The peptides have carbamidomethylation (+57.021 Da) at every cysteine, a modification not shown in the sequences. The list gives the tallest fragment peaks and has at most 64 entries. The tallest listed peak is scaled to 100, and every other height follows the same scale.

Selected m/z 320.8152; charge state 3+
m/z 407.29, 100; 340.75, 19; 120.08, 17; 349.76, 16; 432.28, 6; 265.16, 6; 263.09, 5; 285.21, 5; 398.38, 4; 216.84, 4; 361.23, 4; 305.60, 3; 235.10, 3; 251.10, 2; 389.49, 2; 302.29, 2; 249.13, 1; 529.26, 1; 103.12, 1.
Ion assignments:
361.23 → y2
432.28 → y3
216.84 → y3^2
285.21 → y4^2
349.76 → y5^2
407.29 → y6^2
263.09 → b2
529.26 → b4
265.16 → b4^2
340.75 → y5-H2O^2
398.38 → y6-H2O^2
235.10 → a2
120.08 → immonium F
Interpretation: FDEHAWR
P(correct): 99%
Modifications: none | Chemical formula: C44H57N13O12 | Calculated mass: 959.4250 Da | Intensity explained: 94% | Protein match: 4-amino-4-deoxychorismate lyase (pabC, A0A0H3KBG6) | Location: 35-41 | Taxon: Staphylococcus aureus | Neutral mass: 959.424 Da | Stretches of unproven order: W6-R7

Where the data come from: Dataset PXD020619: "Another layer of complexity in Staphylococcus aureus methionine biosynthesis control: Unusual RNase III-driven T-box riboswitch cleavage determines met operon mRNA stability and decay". The sample is from Staphylococcus aureus subsp. aureus str. Newman. Recorded for this sample: strain: Newman; material: cells; medium: chemically defined medium without methionine; treatment: methionine addition after methionine deprivation; dose: 10 mM methionine. Digestion of the proteins employed trypsin. Fragment masses are of low resolution, good to about 0.5 m/z.